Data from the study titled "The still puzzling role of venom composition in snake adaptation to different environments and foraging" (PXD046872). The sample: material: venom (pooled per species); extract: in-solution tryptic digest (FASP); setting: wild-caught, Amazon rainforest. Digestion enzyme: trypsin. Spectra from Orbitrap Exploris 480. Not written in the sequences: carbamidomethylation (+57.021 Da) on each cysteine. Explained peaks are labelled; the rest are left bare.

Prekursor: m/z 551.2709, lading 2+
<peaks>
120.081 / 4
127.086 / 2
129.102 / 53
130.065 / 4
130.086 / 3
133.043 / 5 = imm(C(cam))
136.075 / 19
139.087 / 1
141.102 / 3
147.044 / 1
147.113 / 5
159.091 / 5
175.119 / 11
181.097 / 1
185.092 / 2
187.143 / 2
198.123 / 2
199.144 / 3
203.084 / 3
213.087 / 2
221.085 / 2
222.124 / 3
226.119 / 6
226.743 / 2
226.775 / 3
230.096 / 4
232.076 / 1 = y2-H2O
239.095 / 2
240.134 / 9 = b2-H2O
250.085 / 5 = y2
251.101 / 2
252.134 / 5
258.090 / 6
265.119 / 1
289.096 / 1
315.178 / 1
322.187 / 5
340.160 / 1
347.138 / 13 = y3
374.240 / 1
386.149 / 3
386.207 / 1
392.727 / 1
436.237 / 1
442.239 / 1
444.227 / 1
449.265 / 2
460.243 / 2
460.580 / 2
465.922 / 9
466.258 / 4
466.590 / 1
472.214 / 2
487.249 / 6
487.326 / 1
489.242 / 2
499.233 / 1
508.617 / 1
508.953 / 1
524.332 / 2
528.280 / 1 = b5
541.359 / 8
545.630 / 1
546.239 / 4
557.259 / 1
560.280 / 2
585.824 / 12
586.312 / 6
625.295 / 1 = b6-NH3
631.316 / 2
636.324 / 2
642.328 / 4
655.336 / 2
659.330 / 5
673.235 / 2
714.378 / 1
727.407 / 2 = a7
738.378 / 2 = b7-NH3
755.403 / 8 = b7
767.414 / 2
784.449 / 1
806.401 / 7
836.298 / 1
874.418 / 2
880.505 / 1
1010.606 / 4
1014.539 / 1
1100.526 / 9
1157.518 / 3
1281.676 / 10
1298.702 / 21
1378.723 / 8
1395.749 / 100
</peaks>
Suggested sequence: KENGVNIPCA
Certainty: 80%
Could also be: anything else 20%
Measured neutral mass: 1100.527 Da